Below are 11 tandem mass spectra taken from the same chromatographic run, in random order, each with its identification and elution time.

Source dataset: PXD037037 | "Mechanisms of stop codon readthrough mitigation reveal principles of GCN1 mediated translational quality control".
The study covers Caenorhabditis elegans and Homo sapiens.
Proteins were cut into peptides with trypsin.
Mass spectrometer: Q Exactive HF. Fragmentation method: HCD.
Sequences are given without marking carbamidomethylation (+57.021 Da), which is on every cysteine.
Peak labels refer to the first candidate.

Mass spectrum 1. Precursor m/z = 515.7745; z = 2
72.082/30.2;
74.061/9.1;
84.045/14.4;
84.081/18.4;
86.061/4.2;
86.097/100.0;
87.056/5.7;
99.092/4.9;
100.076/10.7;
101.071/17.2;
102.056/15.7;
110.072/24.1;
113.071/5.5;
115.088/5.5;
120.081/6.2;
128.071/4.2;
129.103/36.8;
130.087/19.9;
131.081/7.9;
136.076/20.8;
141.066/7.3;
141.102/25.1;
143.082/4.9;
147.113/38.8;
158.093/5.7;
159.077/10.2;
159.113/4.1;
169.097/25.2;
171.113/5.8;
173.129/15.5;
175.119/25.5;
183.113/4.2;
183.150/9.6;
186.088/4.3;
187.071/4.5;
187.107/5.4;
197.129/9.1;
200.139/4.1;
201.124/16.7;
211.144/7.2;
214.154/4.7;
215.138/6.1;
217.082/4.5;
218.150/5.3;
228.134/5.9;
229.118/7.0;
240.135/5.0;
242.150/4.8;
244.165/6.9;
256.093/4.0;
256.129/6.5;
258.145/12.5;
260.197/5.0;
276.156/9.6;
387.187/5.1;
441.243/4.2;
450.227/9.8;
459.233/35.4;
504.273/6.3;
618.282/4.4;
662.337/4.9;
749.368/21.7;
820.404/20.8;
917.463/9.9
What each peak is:
147.11 y1
276.16 y2
662.34 y6
749.37 y7
820.40 y8
917.46 y9
459.23 y9^2+
211.14 b2
129.10 y1-18
130.09 y1-17
258.15 y2-18
387.19 y3-18
450.23 y9-18^2+
183.15 a2
131.08 int AS-28
141.07 int AS-18
141.10 int PA-28
159.08 int AS
169.10 int PA
173.13 int TV-28
183.11 int TV-18
201.12 int TV
229.12 int VE
256.13 int PAS
72.08 immonium V
74.06 immonium T
84.05 immonium E-18
84.08 immonium K-17
86.10 immonium L/I
102.06 immonium E
Putative IDs:
1. IPASGTVEEK - secure
Retention time: 28.0 min

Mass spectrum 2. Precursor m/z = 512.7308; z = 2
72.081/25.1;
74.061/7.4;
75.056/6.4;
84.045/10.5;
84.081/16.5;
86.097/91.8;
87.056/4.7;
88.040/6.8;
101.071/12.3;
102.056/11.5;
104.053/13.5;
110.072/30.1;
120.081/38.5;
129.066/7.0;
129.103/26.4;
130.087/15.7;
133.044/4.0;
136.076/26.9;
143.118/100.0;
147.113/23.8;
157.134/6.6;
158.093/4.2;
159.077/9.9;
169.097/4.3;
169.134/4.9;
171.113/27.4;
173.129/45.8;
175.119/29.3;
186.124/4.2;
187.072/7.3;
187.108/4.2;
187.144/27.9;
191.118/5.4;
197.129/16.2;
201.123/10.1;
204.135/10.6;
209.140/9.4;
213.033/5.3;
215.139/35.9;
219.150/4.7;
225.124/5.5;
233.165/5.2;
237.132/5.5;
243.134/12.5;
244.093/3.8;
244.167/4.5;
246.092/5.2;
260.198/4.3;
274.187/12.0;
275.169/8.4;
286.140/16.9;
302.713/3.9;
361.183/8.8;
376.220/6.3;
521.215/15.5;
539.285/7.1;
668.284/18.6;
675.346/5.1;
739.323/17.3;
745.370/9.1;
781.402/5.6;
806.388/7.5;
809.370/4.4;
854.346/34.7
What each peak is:
175.12 y1
361.18 y3
521.22 y4
668.28 y5
739.32 y6
854.35 y7
171.11 b2
286.14 b3
158.09 y1-17
143.12 a2
159.08 int DA-28
187.07 int DA
84.05 immonium E-18
86.10 immonium L/I
88.04 immonium D
102.06 immonium E
120.08 immonium F
133.04 immonium C(cam)
Putative IDs:
1. GIDAFCGER - secure
Retention time: 56.0 min

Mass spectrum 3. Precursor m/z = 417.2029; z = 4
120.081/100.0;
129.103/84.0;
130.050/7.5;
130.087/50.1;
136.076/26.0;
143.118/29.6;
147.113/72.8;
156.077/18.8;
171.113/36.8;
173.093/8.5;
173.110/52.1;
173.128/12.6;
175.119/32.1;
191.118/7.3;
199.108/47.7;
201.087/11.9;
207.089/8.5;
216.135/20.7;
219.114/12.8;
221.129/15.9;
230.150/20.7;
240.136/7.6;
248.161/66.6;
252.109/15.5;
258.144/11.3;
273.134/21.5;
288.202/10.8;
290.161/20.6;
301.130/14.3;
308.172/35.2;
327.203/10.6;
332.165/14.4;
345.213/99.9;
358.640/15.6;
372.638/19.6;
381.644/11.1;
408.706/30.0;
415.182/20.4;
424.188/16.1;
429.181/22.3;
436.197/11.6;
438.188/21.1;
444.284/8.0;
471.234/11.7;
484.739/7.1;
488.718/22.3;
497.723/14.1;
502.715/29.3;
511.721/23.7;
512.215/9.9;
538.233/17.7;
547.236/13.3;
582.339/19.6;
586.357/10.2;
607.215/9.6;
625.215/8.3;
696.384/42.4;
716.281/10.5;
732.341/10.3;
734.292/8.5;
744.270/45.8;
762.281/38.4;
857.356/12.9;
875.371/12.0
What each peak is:
147.11 y1
248.16 y2
345.21 y3
173.11 y3^2+
444.28 y4
762.28 b6
381.64 b6^2+
875.37 b7
438.19 b7^2+
511.72 b8^2+
547.24 b9^2+
129.10 y1-18
130.09 y1-17
230.15 y2-18
327.20 y3-18
607.22 b5-18
744.27 b6-18
372.64 b6-18^2+
857.36 b7-18
429.18 b7-18^2+
502.72 b8-18^2+
538.23 b9-18^2+
171.11 int PT-28
173.09 int AE-28
191.12 int FA-28
199.11 int PT
201.09 int AE
219.11 int FA
252.11 int NH
120.08 immonium F
Putative IDs:
1. EDENHHIFAEVPTK - secure
Retention time: 59.8 min

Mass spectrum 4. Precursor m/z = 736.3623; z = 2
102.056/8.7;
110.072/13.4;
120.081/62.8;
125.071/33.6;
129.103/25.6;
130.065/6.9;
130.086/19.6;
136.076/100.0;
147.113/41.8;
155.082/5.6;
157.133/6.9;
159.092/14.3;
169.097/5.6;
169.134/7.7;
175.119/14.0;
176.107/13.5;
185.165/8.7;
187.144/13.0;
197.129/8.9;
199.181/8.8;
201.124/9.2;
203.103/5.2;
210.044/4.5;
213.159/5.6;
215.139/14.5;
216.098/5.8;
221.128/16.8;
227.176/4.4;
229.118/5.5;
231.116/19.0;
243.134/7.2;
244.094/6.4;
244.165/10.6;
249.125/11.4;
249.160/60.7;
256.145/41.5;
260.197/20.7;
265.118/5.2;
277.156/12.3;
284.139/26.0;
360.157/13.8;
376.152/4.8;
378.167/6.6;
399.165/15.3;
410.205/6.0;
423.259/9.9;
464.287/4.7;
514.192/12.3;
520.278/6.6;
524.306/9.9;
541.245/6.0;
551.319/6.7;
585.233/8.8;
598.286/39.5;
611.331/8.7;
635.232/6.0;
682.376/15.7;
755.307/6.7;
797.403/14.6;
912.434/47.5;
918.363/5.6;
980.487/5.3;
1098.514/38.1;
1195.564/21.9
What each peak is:
147.11 y1
260.20 y2
423.26 y3
524.31 y4
611.33 y5
682.38 y6
797.40 y7
912.43 y8
1098.51 y9
1195.56 y10
598.29 y10^2+
277.16 b2
129.10 y1-18
130.09 y1-17
541.25 y9-17^2+
249.16 a2
256.15 int PW-28
265.12 int TY
284.14 int PW
399.17 int PWD
514.19 int PWDD
585.23 int PWDDA
136.08 immonium Y
159.09 immonium W
Putative IDs:
1. LYPWDDASTYIK - secure
Retention time: 133.4 min

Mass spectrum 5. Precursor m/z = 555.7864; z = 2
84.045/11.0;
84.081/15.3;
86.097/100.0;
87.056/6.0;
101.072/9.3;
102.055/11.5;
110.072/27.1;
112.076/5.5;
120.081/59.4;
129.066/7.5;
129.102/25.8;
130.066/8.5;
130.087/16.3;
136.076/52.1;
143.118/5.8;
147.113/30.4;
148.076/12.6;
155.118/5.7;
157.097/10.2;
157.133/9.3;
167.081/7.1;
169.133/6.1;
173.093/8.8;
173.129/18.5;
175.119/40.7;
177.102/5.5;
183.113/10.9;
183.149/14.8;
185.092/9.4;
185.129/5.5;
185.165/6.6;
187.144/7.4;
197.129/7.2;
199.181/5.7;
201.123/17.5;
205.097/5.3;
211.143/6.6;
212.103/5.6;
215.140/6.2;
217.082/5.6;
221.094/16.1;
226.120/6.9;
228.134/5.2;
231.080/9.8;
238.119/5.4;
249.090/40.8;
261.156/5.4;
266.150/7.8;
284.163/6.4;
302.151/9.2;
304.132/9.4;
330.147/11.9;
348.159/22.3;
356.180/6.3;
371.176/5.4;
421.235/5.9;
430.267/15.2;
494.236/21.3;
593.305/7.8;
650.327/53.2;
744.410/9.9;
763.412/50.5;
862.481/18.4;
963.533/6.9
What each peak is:
175.12 y1
494.24 y4
593.31 y5
650.33 y6
763.41 y7
862.48 y8
963.53 y9
249.09 b2
348.16 b3
185.09 b2-64
231.08 b2-18
284.16 b3-64
330.15 b3-18
221.09 a2
129.10 int GV-28
157.10 int GV
173.13 int TV-28
177.10 int GF-28
183.11 int TV-18
201.12 int TV
205.10 int GF
86.10 immonium L/I
120.08 immonium F
Putative IDs:
1. M[Oxidation]TVLGVGFDR - secure
Retention time: 94.5 min

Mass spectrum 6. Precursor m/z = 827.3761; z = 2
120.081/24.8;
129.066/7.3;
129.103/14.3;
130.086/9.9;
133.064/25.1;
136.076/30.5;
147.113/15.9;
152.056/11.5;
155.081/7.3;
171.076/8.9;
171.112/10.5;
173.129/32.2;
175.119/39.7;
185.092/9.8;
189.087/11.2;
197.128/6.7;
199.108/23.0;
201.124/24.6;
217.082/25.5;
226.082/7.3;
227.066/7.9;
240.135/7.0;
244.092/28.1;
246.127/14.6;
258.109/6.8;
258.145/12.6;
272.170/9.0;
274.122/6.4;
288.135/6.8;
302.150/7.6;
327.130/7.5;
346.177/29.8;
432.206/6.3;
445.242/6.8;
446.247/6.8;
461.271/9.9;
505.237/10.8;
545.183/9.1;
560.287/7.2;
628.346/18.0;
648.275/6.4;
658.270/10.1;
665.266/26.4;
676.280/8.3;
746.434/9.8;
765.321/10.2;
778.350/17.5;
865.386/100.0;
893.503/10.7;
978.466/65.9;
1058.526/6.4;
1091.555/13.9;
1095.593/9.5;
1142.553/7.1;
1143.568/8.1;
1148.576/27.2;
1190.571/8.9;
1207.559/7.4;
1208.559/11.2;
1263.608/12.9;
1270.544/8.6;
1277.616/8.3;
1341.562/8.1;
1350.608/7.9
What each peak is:
175.12 y1
505.24 y4
665.27 y5
778.35 y6
865.39 y7
978.47 y8
1091.56 y9
1148.58 y10
1263.61 y11
217.08 b2
676.28 b7
545.18 b6-18
658.27 b7-18
189.09 a2
Putative IDs:
1. TDSSDGLISLCSNER - secure
Retention time: 87.7 min

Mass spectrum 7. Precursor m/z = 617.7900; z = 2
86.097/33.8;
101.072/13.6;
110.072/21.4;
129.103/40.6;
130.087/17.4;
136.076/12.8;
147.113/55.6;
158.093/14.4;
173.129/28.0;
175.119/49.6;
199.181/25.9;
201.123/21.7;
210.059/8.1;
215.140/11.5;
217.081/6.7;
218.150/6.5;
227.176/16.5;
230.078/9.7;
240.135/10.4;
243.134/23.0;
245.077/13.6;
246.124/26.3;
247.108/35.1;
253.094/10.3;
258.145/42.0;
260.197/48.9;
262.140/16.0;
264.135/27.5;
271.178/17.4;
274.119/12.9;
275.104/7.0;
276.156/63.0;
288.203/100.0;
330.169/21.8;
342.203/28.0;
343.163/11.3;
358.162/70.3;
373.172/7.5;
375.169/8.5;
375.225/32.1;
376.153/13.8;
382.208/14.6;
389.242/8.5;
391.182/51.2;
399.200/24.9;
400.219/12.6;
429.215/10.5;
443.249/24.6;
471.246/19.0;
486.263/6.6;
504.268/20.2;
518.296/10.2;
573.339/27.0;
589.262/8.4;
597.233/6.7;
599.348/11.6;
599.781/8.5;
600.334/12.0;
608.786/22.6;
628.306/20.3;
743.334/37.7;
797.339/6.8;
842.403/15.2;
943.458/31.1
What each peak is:
147.11 y1
262.14 y2
399.20 y3
628.31 y5
743.33 y6
842.40 y7
943.46 y8
129.10 y1-18
130.09 y1-17
274.12 b2-18
275.10 b2-17
375.17 b3-18
376.15 b3-17
589.26 b5-18
101.07 a1
264.14 a2
608.79 precursor-18^2+
110.07 immonium H
136.08 immonium Y
Putative IDs:
1. QYTVDTQHDK - secure
Retention time: 17.9 min

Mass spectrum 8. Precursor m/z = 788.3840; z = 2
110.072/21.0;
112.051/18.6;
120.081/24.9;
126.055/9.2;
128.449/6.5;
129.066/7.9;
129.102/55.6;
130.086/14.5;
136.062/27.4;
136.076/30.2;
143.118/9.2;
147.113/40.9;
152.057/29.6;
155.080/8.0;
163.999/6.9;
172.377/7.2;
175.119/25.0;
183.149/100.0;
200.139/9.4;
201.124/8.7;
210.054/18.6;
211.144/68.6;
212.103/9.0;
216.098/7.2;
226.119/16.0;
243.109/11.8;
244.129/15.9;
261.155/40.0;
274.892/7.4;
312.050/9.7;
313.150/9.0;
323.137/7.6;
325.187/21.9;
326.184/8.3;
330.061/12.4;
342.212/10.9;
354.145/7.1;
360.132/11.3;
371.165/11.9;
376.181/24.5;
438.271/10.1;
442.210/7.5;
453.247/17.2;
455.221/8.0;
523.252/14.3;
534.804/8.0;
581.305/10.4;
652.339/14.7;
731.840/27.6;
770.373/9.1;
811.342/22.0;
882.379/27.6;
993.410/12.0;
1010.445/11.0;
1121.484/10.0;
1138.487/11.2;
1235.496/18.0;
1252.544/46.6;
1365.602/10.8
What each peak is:
147.11 y1
261.16 y2
376.18 y3
523.25 y4
811.34 y6
882.38 y7
1010.45 y8
1138.49 y9
1252.54 y10
1365.60 y11
731.84 y12^2+
211.14 b2
438.27 b4
129.10 y1-18
130.09 y1-17
244.13 y2-17
993.41 y8-17
1121.48 y9-17
1235.50 y10-17
183.15 a2
243.11 int NQ
325.19 int PIN
360.13 int QAC
371.17 int NQQ
453.25 int PINQ
581.31 int PINQQ
652.34 int PINQQA
120.08 immonium F
Putative IDs:
1. IPINQQACQFDNK - secure
Retention time: 65.6 min

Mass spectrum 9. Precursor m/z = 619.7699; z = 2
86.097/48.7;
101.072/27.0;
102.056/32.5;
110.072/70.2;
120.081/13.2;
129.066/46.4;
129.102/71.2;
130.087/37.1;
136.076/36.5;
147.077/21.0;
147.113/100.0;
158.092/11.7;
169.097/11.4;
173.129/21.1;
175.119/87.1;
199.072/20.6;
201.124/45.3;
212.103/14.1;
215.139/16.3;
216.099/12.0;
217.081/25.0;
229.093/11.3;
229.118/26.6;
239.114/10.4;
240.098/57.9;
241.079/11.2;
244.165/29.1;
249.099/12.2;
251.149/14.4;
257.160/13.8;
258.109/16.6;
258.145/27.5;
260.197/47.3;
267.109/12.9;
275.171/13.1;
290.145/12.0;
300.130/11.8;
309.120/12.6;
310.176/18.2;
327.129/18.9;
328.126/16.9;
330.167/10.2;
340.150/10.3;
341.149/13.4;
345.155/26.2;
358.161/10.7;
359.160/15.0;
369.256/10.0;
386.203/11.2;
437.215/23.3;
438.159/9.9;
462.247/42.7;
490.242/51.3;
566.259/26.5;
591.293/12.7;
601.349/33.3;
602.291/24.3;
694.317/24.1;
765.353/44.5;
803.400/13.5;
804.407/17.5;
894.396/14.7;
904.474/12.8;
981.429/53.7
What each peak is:
175.12 y1
290.15 y2
437.22 y3
566.26 y4
694.32 y5
765.35 y6
894.40 y7
981.43 y8
258.11 b2
158.09 y1-17
240.10 b2-18
241.08 b2-17
327.13 b3-18
102.06 a1
101.07 immonium Q
120.08 immonium F
Putative IDs:
1. EQSEAQEFDR - secure
Retention time: 31.2 min

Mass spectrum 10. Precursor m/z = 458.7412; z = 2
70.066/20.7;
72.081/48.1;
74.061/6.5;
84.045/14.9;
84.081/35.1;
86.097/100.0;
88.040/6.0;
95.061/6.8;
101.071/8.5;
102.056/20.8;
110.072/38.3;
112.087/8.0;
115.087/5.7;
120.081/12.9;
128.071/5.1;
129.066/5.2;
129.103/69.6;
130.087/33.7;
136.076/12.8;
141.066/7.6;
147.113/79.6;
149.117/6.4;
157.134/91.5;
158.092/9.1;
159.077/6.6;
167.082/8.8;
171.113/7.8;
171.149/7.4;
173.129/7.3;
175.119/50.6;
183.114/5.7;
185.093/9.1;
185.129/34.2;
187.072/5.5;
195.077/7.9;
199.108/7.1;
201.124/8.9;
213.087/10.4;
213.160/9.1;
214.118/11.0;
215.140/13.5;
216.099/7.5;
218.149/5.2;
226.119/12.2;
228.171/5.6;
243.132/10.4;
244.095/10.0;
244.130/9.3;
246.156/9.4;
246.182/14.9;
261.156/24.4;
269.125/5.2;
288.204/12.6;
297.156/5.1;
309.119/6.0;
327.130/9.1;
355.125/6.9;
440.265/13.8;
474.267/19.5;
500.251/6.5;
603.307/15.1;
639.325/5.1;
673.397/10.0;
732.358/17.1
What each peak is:
147.11 y1
261.16 y2
474.27 y5
603.31 y6
732.36 y7
185.13 b2
129.10 y1-18
130.09 y1-17
244.13 y2-17
157.13 a2
159.08 int EG-28
187.07 int EG
214.12 int VN
215.14 int LE-28
243.13 int LE
244.10 int EGG
72.08 immonium V
84.05 immonium E-18
84.08 immonium K-17
86.10 immonium L/I
102.06 immonium E
Putative IDs:
1. ALEEGGVNK - secure
Retention time: 19.7 min

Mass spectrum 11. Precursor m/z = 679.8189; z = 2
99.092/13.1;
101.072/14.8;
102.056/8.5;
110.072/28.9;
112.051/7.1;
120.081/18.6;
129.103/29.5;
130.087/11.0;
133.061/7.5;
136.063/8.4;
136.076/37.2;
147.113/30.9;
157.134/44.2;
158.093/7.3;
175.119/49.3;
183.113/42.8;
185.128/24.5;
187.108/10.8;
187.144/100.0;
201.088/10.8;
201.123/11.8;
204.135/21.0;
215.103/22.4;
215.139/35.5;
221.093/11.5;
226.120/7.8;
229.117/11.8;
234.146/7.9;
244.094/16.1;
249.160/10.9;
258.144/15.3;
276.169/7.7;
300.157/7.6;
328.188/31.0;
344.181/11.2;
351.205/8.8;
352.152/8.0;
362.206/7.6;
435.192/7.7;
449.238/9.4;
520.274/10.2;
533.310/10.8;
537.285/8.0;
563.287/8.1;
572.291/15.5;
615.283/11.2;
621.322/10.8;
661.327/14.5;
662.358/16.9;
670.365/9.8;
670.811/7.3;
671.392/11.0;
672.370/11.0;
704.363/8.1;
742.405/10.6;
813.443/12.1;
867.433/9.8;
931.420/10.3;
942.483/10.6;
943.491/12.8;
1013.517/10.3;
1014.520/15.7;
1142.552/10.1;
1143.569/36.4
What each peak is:
147.11 y1
362.21 y3
449.24 y4
520.27 y5
621.32 y6
931.42 y8
185.13 b2
300.16 b3
129.10 y1-18
130.09 y1-17
258.14 y2-17
704.36 y7-64
157.13 a2
670.81 precursor-18^2+
101.07 immonium Q
136.08 immonium Y
Putative IDs:
1. ALDQYM[Oxidation]TASSQK - secure
Retention time: 34.0 min